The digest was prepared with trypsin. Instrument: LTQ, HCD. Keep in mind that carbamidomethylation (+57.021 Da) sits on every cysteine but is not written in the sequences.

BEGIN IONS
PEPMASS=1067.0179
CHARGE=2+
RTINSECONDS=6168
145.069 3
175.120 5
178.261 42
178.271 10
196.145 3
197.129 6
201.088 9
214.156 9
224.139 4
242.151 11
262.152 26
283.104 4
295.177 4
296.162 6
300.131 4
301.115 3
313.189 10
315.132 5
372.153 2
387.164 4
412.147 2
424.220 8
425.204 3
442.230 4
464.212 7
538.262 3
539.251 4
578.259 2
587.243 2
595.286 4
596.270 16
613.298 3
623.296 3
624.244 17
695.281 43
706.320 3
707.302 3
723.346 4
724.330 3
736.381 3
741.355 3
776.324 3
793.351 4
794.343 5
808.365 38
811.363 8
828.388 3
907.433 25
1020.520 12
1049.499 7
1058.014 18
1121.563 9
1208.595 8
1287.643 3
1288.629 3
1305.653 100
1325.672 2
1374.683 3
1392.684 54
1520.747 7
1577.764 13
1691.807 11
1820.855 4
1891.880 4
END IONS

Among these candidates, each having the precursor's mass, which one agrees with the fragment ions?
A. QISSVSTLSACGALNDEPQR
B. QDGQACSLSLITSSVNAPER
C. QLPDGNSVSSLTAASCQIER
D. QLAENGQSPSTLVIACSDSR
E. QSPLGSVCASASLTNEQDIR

It's D: QLAENGQSPSTLVIACSDSR.

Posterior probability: 99%
Assigned peaks:
| m/z | ion |
|---|---|
| 1305.653 | y12+ |
| 1392.684 | y13+ |
| 695.281 | y6+ |
| 808.365 | y7+ |
| 262.152 | y2+ |
| 907.433 | y8+ |
| 1058.014 | precursor-H2O++ |
| 624.244 | y5+ |
| 596.270 | b6-NH3+ |
| 1577.764 | y15+ |
| 1020.520 | y9+ |
| 1691.807 | y16+ |
| 242.151 | b2+ |
| 313.189 | b3+ |
| 214.156 | a2+ |
| 201.088 | internal-AE |
| 1121.563 | y10+ |
| 811.363 | b8-NH3+ |
| 424.220 | b4-H2O+ |
| 1208.595 | y11+ |
| 464.212 | y4+ |
| 1520.747 | y14+ |
| 296.162 | b3-NH3+ |
| 175.120 | y1+ |
| 315.132 | internal-AEN |
| 295.177 | b3-H2O+ |
| 1820.855 | y17+ |
| 300.131 | internal-NGQ |
| 442.230 | b4+ |
| 283.104 | internal-ENG-H2O |
| 1891.880 | y18+ |
| 595.286 | b6-H2O+ |
| 723.346 | b7-H2O+ |
| 539.251 | b5-NH3+ |
| 224.139 | b2-H2O+ |
| 387.164 | internal-NGQS |
| 538.262 | b5-H2O+ |
| 1288.629 | y12-NH3+ |
| 1287.643 | y12-H2O+ |
| 724.330 | b7-NH3+ |
| 613.298 | b6+ |
| 425.204 | b4-NH3+ |
| 828.388 | b8+ |
| 1374.683 | y13-H2O+ |
| 301.115 | internal-ENG |
| 741.355 | b7+ |
| 372.153 | internal-AENG |
| 1325.672 | b13+ |